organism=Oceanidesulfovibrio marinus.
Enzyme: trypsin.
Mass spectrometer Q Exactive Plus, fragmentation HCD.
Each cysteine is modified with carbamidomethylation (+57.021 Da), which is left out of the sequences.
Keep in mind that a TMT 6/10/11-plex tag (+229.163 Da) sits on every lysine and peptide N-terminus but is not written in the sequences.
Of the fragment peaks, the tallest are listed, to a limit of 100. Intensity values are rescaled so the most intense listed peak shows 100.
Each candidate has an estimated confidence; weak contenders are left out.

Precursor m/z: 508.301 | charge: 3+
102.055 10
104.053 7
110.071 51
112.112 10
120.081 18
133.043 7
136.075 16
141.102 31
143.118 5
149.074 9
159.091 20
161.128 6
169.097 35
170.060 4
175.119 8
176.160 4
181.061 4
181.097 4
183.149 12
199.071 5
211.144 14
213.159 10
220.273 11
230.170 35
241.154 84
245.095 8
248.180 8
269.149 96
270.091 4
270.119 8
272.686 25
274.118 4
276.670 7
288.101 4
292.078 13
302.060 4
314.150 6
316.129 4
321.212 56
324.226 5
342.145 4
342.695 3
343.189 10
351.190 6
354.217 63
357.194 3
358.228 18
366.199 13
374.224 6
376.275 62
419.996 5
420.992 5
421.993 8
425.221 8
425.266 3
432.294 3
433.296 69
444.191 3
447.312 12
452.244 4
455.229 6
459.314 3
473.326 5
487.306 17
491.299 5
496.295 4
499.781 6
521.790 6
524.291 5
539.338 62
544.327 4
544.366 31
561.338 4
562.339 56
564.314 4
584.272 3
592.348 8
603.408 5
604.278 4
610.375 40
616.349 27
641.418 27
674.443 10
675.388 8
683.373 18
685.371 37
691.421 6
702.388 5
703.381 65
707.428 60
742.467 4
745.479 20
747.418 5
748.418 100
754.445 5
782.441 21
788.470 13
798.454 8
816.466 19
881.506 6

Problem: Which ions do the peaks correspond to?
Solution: y1+ at 376.275, y2+ at 539.338, y3+ at 610.375, y4+ at 707.428, y4++ at 354.217, b2+ at 374.224, b3+ at 487.306, b4+ at 616.349, b5+ at 703.381, b6+ at 816.466, b5-H2O+ at 685.371, b6-H2O+ at 798.454, a3+ at 459.314, a5+ at 675.388, a6+ at 788.470, immonium E at 102.055, immonium Y at 136.075, tag ion at 230.170

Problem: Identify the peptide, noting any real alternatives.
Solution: SGLESLPAYK [very strong]
Probable co-eluting peptide: QPPMVVPPAK, 3+, precursor 507.98. Ions: y2+ at 447.312, y3+ at 544.366, y4+ at 641.418, b4+ at 683.373, b5+ at 782.441, b6+ at 881.506